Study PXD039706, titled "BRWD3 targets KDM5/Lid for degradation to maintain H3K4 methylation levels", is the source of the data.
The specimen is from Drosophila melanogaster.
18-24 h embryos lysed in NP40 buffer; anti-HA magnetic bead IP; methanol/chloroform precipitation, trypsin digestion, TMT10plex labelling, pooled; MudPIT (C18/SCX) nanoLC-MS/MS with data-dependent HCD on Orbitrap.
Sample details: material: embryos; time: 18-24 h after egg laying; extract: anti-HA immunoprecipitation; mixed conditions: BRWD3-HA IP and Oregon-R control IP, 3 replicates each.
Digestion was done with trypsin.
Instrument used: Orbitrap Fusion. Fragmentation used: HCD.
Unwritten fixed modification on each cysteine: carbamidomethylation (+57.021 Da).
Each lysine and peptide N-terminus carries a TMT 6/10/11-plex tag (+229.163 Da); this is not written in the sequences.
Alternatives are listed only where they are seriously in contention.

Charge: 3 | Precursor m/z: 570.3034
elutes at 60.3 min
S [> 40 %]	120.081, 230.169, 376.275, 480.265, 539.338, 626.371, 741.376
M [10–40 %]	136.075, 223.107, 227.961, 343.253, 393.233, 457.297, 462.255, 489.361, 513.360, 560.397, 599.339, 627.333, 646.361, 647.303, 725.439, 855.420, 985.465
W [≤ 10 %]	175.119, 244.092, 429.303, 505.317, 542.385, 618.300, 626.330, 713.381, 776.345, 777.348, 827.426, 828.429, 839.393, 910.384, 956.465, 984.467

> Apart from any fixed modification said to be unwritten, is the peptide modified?
No, none.

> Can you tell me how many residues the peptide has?
10 residues.

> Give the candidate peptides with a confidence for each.
1. YSFNNEVSYK: very high

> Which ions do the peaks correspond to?
376.275 = y(1) +K, 539.338 = y(2) +Y, 626.371 = y(3) +S, 725.439 = y(4) +V, 393.233 = b(1) +Y, 480.265 = b(2) +S, 627.333 = b(3) +F, 741.376 = b(4) +N, 855.420 = b(5) +N, 984.467 = b(6) +E, 462.255 = b(2)-H2O, 599.339 = a(3), 713.381 = a(4), 827.426 = a(5), 956.465 = a(6), 244.092 = int. NE, 120.081 = imm. F, 136.075 = imm. Y, 230.169 = whole tag, 828.429 = a(5) isotope, 985.465 = b(6) isotope

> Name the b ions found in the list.
b1, b2, b3, b4, b5 and b6.

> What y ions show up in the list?
y1, y2, y3 and y4.

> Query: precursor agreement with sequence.
The theoretical value, m/z 570.3031, yields a relative error of +0.6 ppm.

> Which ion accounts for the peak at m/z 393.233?
Peak at m/z 393.233, assigned b(1): the first residue (Y), charge 1+.